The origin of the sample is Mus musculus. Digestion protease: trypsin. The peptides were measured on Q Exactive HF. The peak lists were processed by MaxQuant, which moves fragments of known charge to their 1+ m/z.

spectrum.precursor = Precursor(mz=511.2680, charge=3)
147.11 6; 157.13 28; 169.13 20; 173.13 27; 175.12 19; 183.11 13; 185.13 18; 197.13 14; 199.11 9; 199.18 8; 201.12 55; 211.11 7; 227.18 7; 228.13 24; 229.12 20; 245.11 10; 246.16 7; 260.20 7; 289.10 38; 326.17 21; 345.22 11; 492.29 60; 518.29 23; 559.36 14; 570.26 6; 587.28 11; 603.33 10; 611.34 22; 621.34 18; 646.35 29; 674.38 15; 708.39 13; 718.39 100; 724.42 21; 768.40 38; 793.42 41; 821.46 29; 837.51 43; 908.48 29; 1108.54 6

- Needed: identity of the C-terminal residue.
  R = arginine.

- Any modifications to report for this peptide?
  No reportable modification.

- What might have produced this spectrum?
  INPVEFNPEFVAR
Confidence: almost certain

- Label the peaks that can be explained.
  y1	175.12
b2-17	211.11
b2	228.13
y2	246.16
internal PVE	326.17
y3	345.22
y4	492.29
internal PVEFN	587.28
y5-18	603.33
y5	621.34
y6	718.39
y9	1108.54

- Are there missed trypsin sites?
  It has none.

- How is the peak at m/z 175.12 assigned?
  For m/z 175.12, the assignment is y1: the last residue (R), charge 1+.

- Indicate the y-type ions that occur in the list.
  y1, y2, y3, y4, y5, y6 and y9.

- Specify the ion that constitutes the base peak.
  m/z 718.39 is y6: the last 6 residues (PEFVAR), charge 1+.